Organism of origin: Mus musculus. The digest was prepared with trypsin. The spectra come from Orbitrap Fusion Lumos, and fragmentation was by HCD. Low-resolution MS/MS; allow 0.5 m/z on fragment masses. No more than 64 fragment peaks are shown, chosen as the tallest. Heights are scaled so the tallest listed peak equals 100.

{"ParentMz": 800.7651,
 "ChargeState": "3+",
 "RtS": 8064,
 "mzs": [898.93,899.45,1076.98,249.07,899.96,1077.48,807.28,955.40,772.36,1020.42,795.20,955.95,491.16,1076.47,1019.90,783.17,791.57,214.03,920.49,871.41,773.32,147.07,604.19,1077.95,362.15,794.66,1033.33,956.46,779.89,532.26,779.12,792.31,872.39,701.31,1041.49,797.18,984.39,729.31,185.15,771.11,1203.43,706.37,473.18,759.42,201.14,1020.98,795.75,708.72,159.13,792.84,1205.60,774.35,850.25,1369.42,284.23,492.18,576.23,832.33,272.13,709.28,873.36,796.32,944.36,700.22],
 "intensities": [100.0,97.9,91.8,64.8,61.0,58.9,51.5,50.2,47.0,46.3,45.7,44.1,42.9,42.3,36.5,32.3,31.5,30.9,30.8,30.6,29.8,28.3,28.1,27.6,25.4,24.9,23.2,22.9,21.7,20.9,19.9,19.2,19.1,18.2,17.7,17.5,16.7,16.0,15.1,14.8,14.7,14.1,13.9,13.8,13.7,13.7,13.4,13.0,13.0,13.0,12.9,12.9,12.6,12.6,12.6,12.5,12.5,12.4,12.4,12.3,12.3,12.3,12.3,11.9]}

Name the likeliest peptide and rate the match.
TM[Oxidation]LELPDQTKENLVAALQELK
Chance of being right: 99%

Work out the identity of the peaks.
898.93 = y16++ | 1076.98 = y19++ | 249.07 = b2 | 955.40 = y17++ | 772.36 = y7 | 1020.42 = y18++ | 491.16 = b4 | 871.41 = y8 | 773.32 = y7 iso1 | 147.07 = y1 | 604.19 = b5 | 362.15 = b3 | 794.66 = precursor-H2O+++ | 872.39 = y8 iso1 | 701.31 = b6 or y6 | 729.31 = y13++ | 473.18 = b4-H2O | 708.72 = b12++ | 792.84 = y14++ | 850.25 = b15++ or y15++ | 492.18 = b4 iso1 | 576.23 = a5 | 944.36 = b8

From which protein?
Transcription elongation factor A N-terminal and central domain-containing protein 2 (Tceanc2, Q8R2M0), residues 46 to 66.

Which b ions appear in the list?
b2, b3, b4, b5, b8 and b12.

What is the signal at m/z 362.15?
The ion b3 accounts for m/z 362.15: the first 3 residues (TML), charge 1+.

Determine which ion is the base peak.
That peak, m/z 898.93, is y16++: the last 16 residues (PDQTKENLVAALQELK), charge 2+.